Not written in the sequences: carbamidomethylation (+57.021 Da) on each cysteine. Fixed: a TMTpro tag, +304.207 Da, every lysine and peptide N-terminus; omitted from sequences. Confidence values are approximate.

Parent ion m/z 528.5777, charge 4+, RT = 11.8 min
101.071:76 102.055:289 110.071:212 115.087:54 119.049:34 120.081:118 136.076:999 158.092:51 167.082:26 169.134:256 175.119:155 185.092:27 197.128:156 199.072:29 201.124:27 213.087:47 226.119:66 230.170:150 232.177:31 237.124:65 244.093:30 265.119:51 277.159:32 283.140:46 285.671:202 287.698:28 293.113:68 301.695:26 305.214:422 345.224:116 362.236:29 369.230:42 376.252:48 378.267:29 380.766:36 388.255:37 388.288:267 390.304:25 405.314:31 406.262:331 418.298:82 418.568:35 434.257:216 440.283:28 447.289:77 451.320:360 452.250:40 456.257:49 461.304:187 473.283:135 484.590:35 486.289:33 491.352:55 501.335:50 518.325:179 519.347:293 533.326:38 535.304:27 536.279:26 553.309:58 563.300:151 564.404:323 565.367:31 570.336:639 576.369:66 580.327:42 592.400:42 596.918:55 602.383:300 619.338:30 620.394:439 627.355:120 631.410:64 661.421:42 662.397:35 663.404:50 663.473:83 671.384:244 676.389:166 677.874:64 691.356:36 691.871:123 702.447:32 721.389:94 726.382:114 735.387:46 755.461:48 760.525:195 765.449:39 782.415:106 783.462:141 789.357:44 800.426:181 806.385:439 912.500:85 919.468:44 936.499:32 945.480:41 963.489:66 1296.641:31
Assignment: EEQDIKPVIK [0.99]
Molecular formula: C77[13C]21H166N16[15N]6O27
Precursor error: -0.1 ppm
Backbone bonds with an ion: 9 of 9
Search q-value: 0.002
Source protein: Scaffold attachment factor B2 (Safb2, Q80YR5)
Location: 430-439
Observed mass: 2110.282 Da
Order not shown by the fragments: none
Peak annotations: 451.320 [y1], 564.404 [y2], 663.473 [y3], 760.525 [y4], 380.766 [y4(2+)], 596.918 [y5(2+)], 434.257 [b1], 563.300 [b2], 691.356 [b3], 806.385 [b4], 919.468 [b5], 676.389 [b6(2+)], 789.357 [b4-NH3], 765.449 [b8-H2O(2+)], 406.262 [a1], 535.304 [a2], 661.421 [internal DIK], 101.071 [immonium Q], 102.055 [immonium E], 305.214 [cleaved tag]

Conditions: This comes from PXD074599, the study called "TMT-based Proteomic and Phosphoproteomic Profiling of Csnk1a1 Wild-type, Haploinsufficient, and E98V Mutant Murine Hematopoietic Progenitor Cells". The sample is from Mus musculus. Sample details: material: hematopoietic progenitor cells; extract: total proteome; mixed genotypes: Csnk1a1 wild type, heterozygous floxed, haploinsufficient, E98V mutant; fraction: 28. Protease: trypsin. Which instrument and fragmentation? Orbitrap Exploris 480 and HCD.